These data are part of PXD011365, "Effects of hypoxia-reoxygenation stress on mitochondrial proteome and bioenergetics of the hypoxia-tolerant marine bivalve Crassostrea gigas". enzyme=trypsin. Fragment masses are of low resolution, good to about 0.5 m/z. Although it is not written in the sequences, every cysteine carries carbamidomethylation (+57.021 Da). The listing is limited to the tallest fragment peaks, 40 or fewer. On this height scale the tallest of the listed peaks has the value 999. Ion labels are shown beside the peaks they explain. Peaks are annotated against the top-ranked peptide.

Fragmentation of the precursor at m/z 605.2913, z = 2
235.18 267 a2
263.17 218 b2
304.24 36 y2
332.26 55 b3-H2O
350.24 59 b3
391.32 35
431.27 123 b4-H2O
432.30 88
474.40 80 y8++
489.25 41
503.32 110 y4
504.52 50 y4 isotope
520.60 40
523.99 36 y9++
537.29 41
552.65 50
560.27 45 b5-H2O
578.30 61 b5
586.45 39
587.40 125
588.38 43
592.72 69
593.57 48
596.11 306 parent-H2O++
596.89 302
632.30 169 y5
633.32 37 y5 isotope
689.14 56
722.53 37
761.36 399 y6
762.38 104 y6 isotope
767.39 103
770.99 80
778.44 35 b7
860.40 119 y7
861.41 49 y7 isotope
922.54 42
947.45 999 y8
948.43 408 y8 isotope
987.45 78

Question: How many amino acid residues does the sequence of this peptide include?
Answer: It contains 10 residues.

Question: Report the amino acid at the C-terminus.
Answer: Arginine, written R.

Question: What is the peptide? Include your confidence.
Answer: YVSVEEAQER, probability 99%

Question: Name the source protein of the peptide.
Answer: small monomeric GTPase (A0A8W8M8J1), residues 134 to 143; it is shared, with other genes numbering 5.

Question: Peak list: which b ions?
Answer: b2, b3, b5 and b7.

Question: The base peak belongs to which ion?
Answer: m/z 947.45 is due to y8, that is, the last 8 residues (SVEEAQER), charge 1+.